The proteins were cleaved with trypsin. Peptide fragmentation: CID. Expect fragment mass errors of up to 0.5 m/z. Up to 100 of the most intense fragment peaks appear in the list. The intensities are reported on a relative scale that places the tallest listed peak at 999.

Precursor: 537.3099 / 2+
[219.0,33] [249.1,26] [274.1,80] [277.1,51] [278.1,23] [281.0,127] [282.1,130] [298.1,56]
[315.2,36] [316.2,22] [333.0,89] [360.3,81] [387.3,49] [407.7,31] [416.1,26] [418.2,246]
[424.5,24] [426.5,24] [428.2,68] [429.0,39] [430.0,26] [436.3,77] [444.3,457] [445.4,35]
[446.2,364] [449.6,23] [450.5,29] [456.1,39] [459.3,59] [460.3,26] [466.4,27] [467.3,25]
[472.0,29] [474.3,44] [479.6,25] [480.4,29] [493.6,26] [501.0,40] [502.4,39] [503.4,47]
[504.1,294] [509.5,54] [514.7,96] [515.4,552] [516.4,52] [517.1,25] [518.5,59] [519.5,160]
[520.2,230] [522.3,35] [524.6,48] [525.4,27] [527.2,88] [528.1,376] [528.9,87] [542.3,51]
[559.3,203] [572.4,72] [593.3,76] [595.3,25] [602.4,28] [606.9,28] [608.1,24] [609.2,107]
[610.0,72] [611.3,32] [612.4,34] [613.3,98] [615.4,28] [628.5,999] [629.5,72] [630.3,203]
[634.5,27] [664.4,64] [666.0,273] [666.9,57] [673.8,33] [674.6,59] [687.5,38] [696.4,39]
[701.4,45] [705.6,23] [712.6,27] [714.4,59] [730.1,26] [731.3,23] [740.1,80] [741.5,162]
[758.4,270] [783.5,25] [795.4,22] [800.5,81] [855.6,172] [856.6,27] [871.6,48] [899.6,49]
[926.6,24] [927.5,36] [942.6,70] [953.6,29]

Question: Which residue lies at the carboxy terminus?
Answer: The residue is arginine (R).

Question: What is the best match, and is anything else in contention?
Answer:
#1 MSNIIAGIVR: firm

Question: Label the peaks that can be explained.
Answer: y2 +VR at 274.1 | y3 +I at 387.3 | y4 +G at 444.3 | y5 +A at 515.4 | y6 +I at 628.5 | y7 +I at 741.5 | y8 +N at 855.6 | y9 +S at 942.6 | b2 +MS at 219.0 | b3 +N at 333.0 | b4 +I at 446.2 | b5 +I at 559.3 | b6 +A at 630.3 | b8 +GI at 800.5 | b9 +V at 899.6 | b3-H2O at 315.2 | b4-H2O at 428.2 | b5-NH3 at 542.3 | b6-H2O at 612.4 | b6-NH3 at 613.3 | a4 at 418.2 | p-H2O^2 at 528.1 | y4 iso1 at 445.4 | y5 iso1 at 516.4 | y6 iso1 at 629.5 | y8 iso1 at 856.6

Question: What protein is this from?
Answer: dTDP-4-amino-4,6-dideoxygalactose transaminase (SAMN02745229_01351, A0A1M5XVH6, Butyrivibrio fibrisolvens), residues 254 to 263.